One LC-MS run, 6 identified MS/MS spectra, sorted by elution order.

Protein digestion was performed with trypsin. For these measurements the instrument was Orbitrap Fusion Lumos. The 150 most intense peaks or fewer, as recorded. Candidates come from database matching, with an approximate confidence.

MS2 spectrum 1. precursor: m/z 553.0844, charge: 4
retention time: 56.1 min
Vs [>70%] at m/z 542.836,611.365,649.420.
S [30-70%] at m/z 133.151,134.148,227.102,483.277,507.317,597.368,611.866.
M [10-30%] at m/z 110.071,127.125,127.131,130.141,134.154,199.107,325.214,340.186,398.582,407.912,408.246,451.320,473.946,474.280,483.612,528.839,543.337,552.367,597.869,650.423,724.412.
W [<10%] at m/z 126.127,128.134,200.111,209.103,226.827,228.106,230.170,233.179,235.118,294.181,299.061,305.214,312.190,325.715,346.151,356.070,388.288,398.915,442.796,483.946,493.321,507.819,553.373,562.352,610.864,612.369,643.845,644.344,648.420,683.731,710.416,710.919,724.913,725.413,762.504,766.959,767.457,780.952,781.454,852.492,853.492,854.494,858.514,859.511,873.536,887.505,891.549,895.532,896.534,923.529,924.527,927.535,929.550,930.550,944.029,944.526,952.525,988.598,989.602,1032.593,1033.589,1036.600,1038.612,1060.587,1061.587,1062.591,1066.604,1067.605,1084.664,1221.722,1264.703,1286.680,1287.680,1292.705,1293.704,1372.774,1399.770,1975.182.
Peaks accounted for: 110.071 -> immonium H; 126.127 -> tag reporter; 127.125 -> tag reporter; 127.131 -> tag reporter; 128.134 -> tag reporter; 130.141 -> tag reporter; 133.151 -> tag reporter; 134.148 -> tag reporter; 134.154 -> tag reporter; 199.107 -> int. PT; 200.111 -> int. PT iso1; 209.103 -> int. AH; 227.102 -> int. PE; 228.106 -> int. PE iso1; 235.118 -> int. HP; 294.181 -> int. IPT-H2O; 305.214 -> intact tag; 312.190 -> int. IPT; 325.214 -> y3++; 325.715 -> y3++ iso1; 340.186 -> int. PEI; 407.912 -> b5+++; 408.246 -> b5+++ iso1; 442.796 -> b2++; 451.320 -> y1; 483.277 -> b7+++; 483.612 -> b7+++ iso1; 483.946 -> b7+++ iso2; 507.317 -> b3++; 507.819 -> b3++ iso1; 542.836 -> b4++; 543.337 -> b4++ iso1; 562.352 -> int. K(+304.21)E; 611.365 -> b5++; 611.866 -> b5++ iso1; 612.369 -> b5++ iso2; 649.420 -> y3; 650.423 -> y3 iso1; 724.412 -> b7++; 724.913 -> b7++ iso1; 725.413 -> b7++ iso2; 762.504 -> y4; 780.952 -> b8++; 781.454 -> b8++ iso1; 873.536 -> y5-H2O; 891.549 -> y5; 988.598 -> y6; 989.602 -> y6 iso1; 1084.664 -> b4; 1221.722 -> b5
Suggested sequence: (+304.21)-FK(+304.21)EAHPEIPTK(+304.21) (confidence 0.99)
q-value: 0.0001

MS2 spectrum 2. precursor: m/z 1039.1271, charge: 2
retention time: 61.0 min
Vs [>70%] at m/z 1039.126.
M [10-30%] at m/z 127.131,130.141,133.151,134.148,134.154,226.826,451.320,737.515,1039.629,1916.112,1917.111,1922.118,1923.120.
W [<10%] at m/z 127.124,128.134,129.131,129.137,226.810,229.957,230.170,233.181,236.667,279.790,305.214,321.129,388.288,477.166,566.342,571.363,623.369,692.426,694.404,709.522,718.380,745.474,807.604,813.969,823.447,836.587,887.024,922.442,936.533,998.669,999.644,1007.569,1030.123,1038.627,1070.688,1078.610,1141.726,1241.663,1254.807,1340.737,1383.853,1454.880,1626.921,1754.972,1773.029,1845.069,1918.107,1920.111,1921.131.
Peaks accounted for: 127.124 -> tag reporter; 127.131 -> tag reporter; 128.134 -> tag reporter; 129.131 -> tag reporter; 129.137 -> tag reporter; 130.141 -> tag reporter; 133.151 -> tag reporter; 134.148 -> tag reporter; 134.154 -> tag reporter; 305.214 -> intact tag; 451.320 -> y1; 566.342 -> y2; 571.363 -> b5++; 623.369 -> y3; 692.426 -> b7++; 694.404 -> y4; 709.522 -> a1; 737.515 -> b1; 813.969 -> b10++; 823.447 -> y5; 836.587 -> b2; 936.533 -> y6; 999.644 -> b3; 1007.569 -> y7; 1030.123 -> parent-H2O++; 1039.126 -> parent++; 1039.629 -> parent++ iso1; 1070.688 -> b4; 1078.610 -> y8; 1141.726 -> b5; 1241.663 -> y9; 1254.807 -> b6; 1340.737 -> y10; 1383.853 -> b7; 1454.880 -> b8; 1626.921 -> b10
Suggested sequence: (+304.21)-K(+304.21)VYAAIEAGDK(+304.21) (confidence 0.99)
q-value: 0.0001

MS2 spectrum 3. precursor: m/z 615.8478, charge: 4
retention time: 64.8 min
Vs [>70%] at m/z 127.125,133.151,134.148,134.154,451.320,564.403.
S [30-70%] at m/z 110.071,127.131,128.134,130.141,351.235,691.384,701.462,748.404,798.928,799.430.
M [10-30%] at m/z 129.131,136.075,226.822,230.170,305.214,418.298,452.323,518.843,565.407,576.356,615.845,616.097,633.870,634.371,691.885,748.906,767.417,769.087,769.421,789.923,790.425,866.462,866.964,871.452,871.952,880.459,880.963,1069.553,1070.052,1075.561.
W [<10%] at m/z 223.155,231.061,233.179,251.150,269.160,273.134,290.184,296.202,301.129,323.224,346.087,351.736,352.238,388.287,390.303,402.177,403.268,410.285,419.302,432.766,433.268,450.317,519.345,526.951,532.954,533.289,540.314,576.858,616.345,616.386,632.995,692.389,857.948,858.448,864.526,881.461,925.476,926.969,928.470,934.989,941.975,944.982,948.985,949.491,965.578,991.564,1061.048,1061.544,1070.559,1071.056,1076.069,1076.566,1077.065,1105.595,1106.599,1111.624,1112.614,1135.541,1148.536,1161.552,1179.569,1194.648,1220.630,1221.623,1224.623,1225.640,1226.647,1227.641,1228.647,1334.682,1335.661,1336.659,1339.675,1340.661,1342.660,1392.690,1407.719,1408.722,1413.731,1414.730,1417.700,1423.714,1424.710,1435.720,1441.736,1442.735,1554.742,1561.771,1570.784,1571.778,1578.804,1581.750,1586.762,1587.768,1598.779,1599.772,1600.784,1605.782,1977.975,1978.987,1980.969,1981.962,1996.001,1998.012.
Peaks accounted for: 110.071 -> immonium H; 127.125 -> tag reporter; 127.131 -> tag reporter; 128.134 -> tag reporter; 129.131 -> tag reporter; 130.141 -> tag reporter; 133.151 -> tag reporter; 134.148 -> tag reporter; 134.154 -> tag reporter; 136.075 -> immonium Y; 223.155 -> int. HL-CO; 231.061 -> int. DD; 251.150 -> int. HL; 273.134 -> int. YH-CO; 301.129 -> int. YH; 305.214 -> intact tag; 346.087 -> int. DDD; 351.235 -> y3++; 351.736 -> y3++ iso1; 352.238 -> y3++ iso2; 390.303 -> a1; 402.177 -> int. TYH; 418.298 -> b1; 419.302 -> b1 iso1; 432.766 -> y4++; 433.268 -> y4++ iso1; 451.320 -> y1; 452.323 -> y1 iso1; 518.843 -> b3++; 519.345 -> b3++ iso1; 540.314 -> y6++; 564.403 -> y2; 565.407 -> y2 iso1; 576.356 -> b4++; 576.858 -> b4++ iso1; 615.845 -> parent++++; 616.097 -> parent++++ iso1; 616.345 -> parent++++ iso2; 632.995 -> b10+++; 633.870 -> b5++; 634.371 -> b5++ iso1; 691.384 -> b6++; 691.885 -> b6++ iso1; 692.389 -> b6++ iso2; 701.462 -> y3; 748.404 -> b7++; 748.906 -> b7++ iso1; 789.923 -> b8-H2O++; 790.425 -> b8-H2O++ iso1; 798.928 -> b8++; 799.430 -> b8++ iso1; 864.526 -> y4; 871.452 -> b9-H2O++; 871.952 -> b9-NH3++; 880.459 -> b9++; 880.963 -> b9++ iso1; 881.461 -> b9++ iso2; 948.985 -> b10++; 949.491 -> b10++ iso1; 965.578 -> y5; 1194.648 -> y7
Suggested sequence: (+304.21)-LWK(+304.21)DDDNTYHLK(+304.21) (confidence 0.99)
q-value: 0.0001

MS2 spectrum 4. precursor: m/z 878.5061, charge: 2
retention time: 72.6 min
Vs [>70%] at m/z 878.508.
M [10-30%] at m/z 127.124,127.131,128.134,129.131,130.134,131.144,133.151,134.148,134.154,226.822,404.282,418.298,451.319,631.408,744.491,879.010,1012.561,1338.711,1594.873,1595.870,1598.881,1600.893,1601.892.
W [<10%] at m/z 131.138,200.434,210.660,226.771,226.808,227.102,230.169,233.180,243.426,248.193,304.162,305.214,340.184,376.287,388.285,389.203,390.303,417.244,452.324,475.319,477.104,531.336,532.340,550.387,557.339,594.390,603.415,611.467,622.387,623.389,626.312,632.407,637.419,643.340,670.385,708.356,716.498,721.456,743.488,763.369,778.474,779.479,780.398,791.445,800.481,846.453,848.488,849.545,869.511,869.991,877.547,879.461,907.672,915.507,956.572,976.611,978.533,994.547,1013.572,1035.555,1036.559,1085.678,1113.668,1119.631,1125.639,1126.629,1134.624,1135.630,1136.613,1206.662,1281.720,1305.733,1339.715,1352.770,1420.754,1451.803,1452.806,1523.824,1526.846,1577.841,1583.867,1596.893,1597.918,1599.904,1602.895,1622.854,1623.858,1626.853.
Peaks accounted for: 127.124 -> tag reporter; 127.131 -> tag reporter; 128.134 -> tag reporter; 129.131 -> tag reporter; 130.134 -> tag reporter; 131.138 -> tag reporter; 131.144 -> tag reporter; 133.151 -> tag reporter; 134.148 -> tag reporter; 134.154 -> tag reporter; 304.162 -> y2; 305.214 -> intact tag; 340.184 -> int. PEL; 390.303 -> a1; 417.244 -> y3; 418.298 -> b1; 475.319 -> b2; 557.339 -> b8++; 594.390 -> a3; 622.387 -> b3; 623.389 -> b3 iso1; 626.312 -> y5-NH3; 643.340 -> y5; 670.385 -> b10++; 721.456 -> b4; 763.369 -> y6-NH3; 778.474 -> b5; 779.479 -> b5 iso1; 780.398 -> y6; 791.445 -> b12++; 869.991 -> parent-NH3++; 878.508 -> parent++; 879.010 -> parent++ iso1; 976.611 -> b7; 978.533 -> y8; 1035.555 -> y9; 1036.559 -> y9 iso1; 1085.678 -> a8; 1113.668 -> b8; 1134.624 -> y10; 1135.630 -> y10 iso1; 1338.711 -> y12; 1339.715 -> y12 iso1
Suggested sequence: (+304.21)-IGFVGVVHPELER (confidence 0.99)
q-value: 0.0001
Likely interfering peptide: (+304.21)-VAGVIPDYSVK(+304.21) [z=2] - 451.319 -> y1; 532.340 -> b3; 550.387 -> y2; 631.408 -> b4; 637.419 -> y3; 744.491 -> b5; 800.481 -> y4; 915.507 -> y5; 956.572 -> b7; 1012.561 -> y6; 1119.631 -> b8; 1125.639 -> y7; 1206.662 -> b9; 1305.733 -> b10; 1352.770 -> y10

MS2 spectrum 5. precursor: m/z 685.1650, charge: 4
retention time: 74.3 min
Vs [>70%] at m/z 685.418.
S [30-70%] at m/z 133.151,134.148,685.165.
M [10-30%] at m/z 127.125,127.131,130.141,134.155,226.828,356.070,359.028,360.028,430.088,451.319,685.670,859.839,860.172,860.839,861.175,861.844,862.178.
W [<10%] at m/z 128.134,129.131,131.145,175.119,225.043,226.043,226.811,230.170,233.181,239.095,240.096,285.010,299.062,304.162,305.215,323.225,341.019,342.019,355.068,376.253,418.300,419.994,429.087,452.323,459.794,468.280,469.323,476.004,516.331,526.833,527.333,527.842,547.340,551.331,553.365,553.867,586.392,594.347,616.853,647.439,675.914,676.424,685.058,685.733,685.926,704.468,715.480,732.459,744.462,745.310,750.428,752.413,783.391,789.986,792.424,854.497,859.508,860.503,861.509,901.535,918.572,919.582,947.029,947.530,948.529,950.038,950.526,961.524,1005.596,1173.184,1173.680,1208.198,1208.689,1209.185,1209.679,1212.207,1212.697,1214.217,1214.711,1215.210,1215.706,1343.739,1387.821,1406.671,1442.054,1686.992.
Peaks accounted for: 127.125 -> tag reporter; 127.131 -> tag reporter; 128.134 -> tag reporter; 129.131 -> tag reporter; 130.141 -> tag reporter; 131.145 -> tag reporter; 133.151 -> tag reporter; 134.148 -> tag reporter; 134.155 -> tag reporter; 175.119 -> y1; 305.215 -> intact tag; 459.794 -> y5++; 469.323 -> b3++; 516.331 -> y6++; 526.833 -> b4++; 527.333 -> b4++ iso1; 675.914 -> b7++; 685.165 -> parent++++; 685.418 -> parent++++ iso1; 685.670 -> parent++++ iso2; 685.926 -> parent++++ iso3; 732.459 -> b8++; 901.535 -> y5-NH3; 918.572 -> y5; 919.582 -> y5 iso1; 1387.821 -> y9
Suggested sequence: (+304.21)-SK(+304.21)LDLNALNELPK(+304.21)VDR (confidence 0.90)
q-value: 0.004

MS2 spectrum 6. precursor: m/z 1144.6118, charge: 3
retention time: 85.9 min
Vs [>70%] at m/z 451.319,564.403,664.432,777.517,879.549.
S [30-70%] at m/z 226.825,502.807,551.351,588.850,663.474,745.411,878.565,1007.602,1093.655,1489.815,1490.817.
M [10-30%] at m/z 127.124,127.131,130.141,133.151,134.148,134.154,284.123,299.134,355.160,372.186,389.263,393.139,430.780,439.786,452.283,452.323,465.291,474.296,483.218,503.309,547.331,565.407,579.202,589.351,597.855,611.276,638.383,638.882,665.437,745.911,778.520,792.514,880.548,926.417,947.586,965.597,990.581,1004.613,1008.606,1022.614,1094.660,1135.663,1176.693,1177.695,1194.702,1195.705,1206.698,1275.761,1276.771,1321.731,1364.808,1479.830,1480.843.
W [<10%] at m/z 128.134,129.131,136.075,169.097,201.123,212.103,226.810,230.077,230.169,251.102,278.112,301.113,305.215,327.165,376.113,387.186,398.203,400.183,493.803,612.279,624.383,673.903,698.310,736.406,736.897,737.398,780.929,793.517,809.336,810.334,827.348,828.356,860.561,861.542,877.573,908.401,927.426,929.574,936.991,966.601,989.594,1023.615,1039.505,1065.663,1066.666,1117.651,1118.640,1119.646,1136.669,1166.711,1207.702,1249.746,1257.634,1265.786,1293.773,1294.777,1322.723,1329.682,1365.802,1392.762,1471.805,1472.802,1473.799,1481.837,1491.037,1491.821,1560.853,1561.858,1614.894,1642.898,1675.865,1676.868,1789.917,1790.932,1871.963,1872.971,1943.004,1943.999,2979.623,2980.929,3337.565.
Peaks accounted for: 127.124 -> tag reporter; 127.131 -> tag reporter; 128.134 -> tag reporter; 129.131 -> tag reporter; 130.141 -> tag reporter; 133.151 -> tag reporter; 134.148 -> tag reporter; 134.154 -> tag reporter; 136.075 -> immonium Y; 169.097 -> int. AP; 201.123 -> int. TV; 230.077 -> int. ND; 278.112 -> int. YN; 284.123 -> int. DAP; 301.113 -> int. NDA; 305.215 -> intact tag; 355.160 -> int. DAPA; 387.186 -> int. TVAD; 393.139 -> int. DYN; 451.319 -> y1; 452.283 -> b1; 452.323 -> y1 iso1; 483.218 -> int. PADAQ; 551.351 -> b2; 564.403 -> y2; 565.407 -> y2 iso1; 611.276 -> int. PADAQQ; 612.279 -> int. PADAQQ iso1; 663.474 -> y3; 664.432 -> b3; 665.437 -> b3 iso1; 736.406 -> y11-H2O++; 736.897 -> y11-NH3++; 737.398 -> y11-NH3++ iso1; 745.411 -> y11++; 745.911 -> y11++ iso1; 777.517 -> b4; 778.520 -> b4 iso1; 780.929 -> y12++; 792.514 -> y4; 793.517 -> y4 iso1; 860.561 -> b5-H2O; 861.542 -> y5-H2O; 878.565 -> b5; 879.549 -> y5; 880.548 -> y5 iso1; 947.586 -> b6-H2O; 965.597 -> b6; 966.601 -> b6 iso1; 989.594 -> y6-H2O; 990.581 -> y6-NH3; 1004.613 -> b7-H2O; 1007.602 -> y6; 1008.606 -> y6 iso1; 1022.614 -> b7; 1023.615 -> b7 iso1; 1065.663 -> a8; 1066.666 -> a8 iso1; 1093.655 -> b8; 1094.660 -> b8 iso1; 1117.651 -> y7-H2O; 1118.640 -> y7-NH3; 1119.646 -> y7-NH3 iso1; 1135.663 -> y7; 1136.669 -> y7 iso1; 1166.711 -> a9; 1176.693 -> b9-H2O; 1177.695 -> b9-H2O iso1; 1194.702 -> b9; 1195.705 -> b9 iso1; 1206.698 -> y8; 1207.702 -> y8 iso1; 1275.761 -> b10-H2O; 1276.771 -> b10-H2O iso1; 1293.773 -> b10; 1294.777 -> b10 iso1; 1321.731 -> y9; 1322.723 -> y9 iso1; 1364.808 -> b11; 1365.802 -> b11 iso1; 1392.762 -> y10; 1471.805 -> y11-H2O; 1472.802 -> y11-H2O iso1; 1473.799 -> y11-H2O iso2; 1479.830 -> b12; 1480.843 -> b12 iso1; 1481.837 -> b12 iso2; 1489.815 -> y11; 1490.817 -> y11 iso1; 1491.821 -> y11 iso2; 1560.853 -> y12; 1561.858 -> y12 iso1; 1614.894 -> a13; 1642.898 -> b13; 1675.865 -> y13; 1676.868 -> y13 iso1; 1789.917 -> y14; 1790.932 -> y14 iso1; 1871.963 -> b15; 1872.971 -> b15 iso1; 1943.004 -> b16; 1943.999 -> b16 iso1
Suggested sequence: (+304.21)-FVLLTSGATVADYNDAPADAQQSEVLK(+304.21) (confidence 0.99)
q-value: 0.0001